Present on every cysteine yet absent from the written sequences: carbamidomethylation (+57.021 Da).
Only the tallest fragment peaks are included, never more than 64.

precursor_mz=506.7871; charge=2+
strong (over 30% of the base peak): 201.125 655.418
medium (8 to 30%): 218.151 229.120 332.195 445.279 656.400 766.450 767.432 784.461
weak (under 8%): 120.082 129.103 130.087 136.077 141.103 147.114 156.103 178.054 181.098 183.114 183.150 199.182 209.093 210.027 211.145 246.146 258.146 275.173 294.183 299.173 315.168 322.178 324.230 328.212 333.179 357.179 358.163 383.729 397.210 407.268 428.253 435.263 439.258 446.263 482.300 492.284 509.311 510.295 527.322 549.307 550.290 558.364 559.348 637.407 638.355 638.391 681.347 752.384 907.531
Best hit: DIEPILGQK, probability 99%
Elemental formula: C45H77N11O15; Bonds covered: 7 of 8; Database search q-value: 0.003; From protein: Putative UDP-glucose 4-epimerase (RmlB, Q1Q482); Residues: 258-266; Precursor neutral mass: 1011.560 Da; Order taken from the database: D1-I2
Fragment ions:
201.125: a2
655.418: y6
229.120: b2
784.461: y7
766.450: y7-H2O
445.279: y4
332.195: y3
767.432: y7-NH3
211.145: int(PI)
383.729: y7-H2O(2+)
183.150: int(PI-CO)
129.103: y1-H2O
558.364: y5
147.114: y1
328.212: y6(2+)
509.311: int(PILGQ)
324.230: int(PIL)
638.391: y6-NH3
428.253: y4-NH3
315.168: y3-NH3
358.163: b3
258.146: y2-NH3
299.173: int(LGQ)
275.173: y2
550.290: b5-H2O
130.087: y1-NH3

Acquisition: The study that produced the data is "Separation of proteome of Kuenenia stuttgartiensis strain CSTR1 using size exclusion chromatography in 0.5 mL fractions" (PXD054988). The biological source of the sample is Candidatus Kuenenia stuttgartensis. The sample: run type: fraction series; strain: CSTR1; material: cell extract; extract: size exclusion fraction F18 (0.5 mL); fraction: F18. The sample was digested using trypsin. MS/MS on Orbitrap Fusion, fragmentation by HCD.